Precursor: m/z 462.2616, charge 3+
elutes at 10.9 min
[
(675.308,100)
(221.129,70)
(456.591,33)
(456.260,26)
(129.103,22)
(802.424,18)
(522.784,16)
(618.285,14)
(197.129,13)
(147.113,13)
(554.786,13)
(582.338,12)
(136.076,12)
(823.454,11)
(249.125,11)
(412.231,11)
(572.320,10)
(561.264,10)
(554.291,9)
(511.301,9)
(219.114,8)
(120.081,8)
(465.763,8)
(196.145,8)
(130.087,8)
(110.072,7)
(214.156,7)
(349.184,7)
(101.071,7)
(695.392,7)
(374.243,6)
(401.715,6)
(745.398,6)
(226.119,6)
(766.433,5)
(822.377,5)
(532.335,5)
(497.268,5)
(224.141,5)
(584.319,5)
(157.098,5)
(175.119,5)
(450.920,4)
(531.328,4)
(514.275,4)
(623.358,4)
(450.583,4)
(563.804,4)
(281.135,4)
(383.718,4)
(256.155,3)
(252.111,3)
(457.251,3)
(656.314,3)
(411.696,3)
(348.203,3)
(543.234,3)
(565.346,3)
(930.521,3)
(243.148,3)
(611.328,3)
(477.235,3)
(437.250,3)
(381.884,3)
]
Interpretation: QLVNKGYAHNIK [99%]
Mods: none | Theoretical neutral mass: 1383.7623 Da | Precursor error: +0.5 ppm | Bond coverage: 9 of 11 | Protein: DNA-directed RNA polymerase subunit beta' (rpoC, A0A1M6LZ86)
Peak assignments:
mz,ion
147.113,y1
374.243,y3
511.301,y4
256.155,y4²⁺
582.338,y5
745.398,y6
802.424,y7
401.715,y7²⁺
930.521,y8
465.763,y8²⁺
522.784,y9²⁺
572.320,y10²⁺
381.884,y10³⁺
129.103,y1-H2O
130.087,y1-NH3
457.251,y8-NH3²⁺
514.275,y9-NH3²⁺
563.804,y10-NH3²⁺
224.141,b2-H2O
437.250,b4-H2O
565.346,b5-H2O
623.358,b6-NH3
497.268,b9-H2O²⁺
554.291,b10-H2O²⁺
554.786,b10-NH3²⁺
611.328,b11-NH3²⁺
101.071,a1
214.156,a2
456.260,precursor-H2O³⁺
456.591,precursor-NH3³⁺
243.148,int NK
252.111,int HN
110.072,Imm-H
136.076,Imm-Y
Looks chimeric with: TFGGPDSSR, charge 2, m/z 462.22; its peaks: y1 175.119, b2 249.125, y3 349.184, y5 561.264, y6 618.285, y7 675.308, y8 822.377

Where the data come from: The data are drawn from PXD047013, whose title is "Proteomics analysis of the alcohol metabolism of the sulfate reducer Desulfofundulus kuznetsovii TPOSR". Sample species: Desulfofundulus sp. TPOSR. Digestion protease: trypsin. Spectra were acquired by HCD fragmentation; the instrument was Orbitrap Exploris 480.